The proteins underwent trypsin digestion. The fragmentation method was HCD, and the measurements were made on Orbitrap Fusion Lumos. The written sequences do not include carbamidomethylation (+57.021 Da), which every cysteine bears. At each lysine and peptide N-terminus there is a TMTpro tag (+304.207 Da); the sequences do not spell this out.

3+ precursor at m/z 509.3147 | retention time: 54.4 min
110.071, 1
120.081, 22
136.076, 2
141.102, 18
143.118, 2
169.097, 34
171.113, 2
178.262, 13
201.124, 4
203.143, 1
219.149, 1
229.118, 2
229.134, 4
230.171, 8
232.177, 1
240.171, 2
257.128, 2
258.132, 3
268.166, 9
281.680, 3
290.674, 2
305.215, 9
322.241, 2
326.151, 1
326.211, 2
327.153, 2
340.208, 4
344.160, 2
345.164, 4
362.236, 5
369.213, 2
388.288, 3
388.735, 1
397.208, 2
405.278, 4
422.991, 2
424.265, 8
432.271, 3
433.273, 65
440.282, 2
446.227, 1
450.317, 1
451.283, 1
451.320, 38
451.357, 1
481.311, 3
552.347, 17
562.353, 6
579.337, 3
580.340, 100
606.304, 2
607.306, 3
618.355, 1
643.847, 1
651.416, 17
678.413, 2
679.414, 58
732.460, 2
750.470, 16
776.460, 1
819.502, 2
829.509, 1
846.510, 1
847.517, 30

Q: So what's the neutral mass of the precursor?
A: A neutral mass of 1524.922 Da follows from (m/z − 1.00728) × 3.

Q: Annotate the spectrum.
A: F immonium = 120.081 | int(PA-CO) = 141.102 | int(AV-CO) = 143.118 | int(PA) = 169.097 | int(AV) = 171.113 | int(VE-CO) = 201.124 | int(VE) = 229.118 | int(VPA) = 268.166 | y2-H2O++ = 281.680 | tag ion = 305.215 | int(PAVE) = 397.208 | a1+ = 405.278 | y5++ = 424.265 | b1+ = 433.273 | y1+ = 451.320 | a2+ = 552.347 | y2-H2O+ = 562.353 | b2+ = 580.340 | a3+ = 651.416 | b3+ = 679.414 | y4-H2O+ = 732.460 | y4+ = 750.470 | b4+ = 776.460 | y5-H2O+ = 829.509 | y5+ = 847.517

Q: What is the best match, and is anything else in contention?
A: QFVPAVEK, probability 99%

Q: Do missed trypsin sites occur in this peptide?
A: No site was missed.

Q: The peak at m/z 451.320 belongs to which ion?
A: The peak at m/z 451.320 is assigned to y1+, which represents the last residue (K), charge 1+.